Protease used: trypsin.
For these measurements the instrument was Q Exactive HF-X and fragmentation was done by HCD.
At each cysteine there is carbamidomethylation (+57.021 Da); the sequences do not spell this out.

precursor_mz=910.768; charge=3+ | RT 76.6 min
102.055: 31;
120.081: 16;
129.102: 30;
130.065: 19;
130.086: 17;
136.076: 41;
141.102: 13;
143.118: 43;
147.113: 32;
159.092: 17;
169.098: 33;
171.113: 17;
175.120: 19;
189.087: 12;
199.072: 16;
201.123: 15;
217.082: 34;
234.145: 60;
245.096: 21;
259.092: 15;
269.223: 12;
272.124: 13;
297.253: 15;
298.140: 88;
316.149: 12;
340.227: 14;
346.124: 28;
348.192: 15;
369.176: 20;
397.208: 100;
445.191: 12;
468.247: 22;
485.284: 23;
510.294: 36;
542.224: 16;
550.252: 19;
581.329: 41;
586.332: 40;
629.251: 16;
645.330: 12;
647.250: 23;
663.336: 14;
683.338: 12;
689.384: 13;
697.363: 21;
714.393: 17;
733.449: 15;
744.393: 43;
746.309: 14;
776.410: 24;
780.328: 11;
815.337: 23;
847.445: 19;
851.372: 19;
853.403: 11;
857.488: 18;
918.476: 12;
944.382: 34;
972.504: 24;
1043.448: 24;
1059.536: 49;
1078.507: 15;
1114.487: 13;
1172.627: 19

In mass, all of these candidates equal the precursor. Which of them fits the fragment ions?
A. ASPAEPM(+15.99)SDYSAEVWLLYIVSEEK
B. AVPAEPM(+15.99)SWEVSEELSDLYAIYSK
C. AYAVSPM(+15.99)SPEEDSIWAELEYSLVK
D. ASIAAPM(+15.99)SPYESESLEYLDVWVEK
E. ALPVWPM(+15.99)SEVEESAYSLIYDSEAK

AVPAEPM(+15.99)SWEVSEELSDLYAIYSK, labeled B.

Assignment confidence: confident, 98%
Interpreted peaks: y1 147.113, y2 234.145, y3 397.208, y4 510.294, y5 581.329, y6 744.393, y8 972.504, y9 1059.536, y10 1172.627, b2 171.113, b5 468.247, b10 1114.487, y1-H2O 129.102, y1-NH3 130.086, a2 143.118, int PAE 298.140, int EVS 316.149, int SEE 346.124, int LYA 348.192, int EVSE 445.191, int PM(+15.99)SWE 647.250, immonium E 102.055, immonium Y 136.076, immonium W 159.092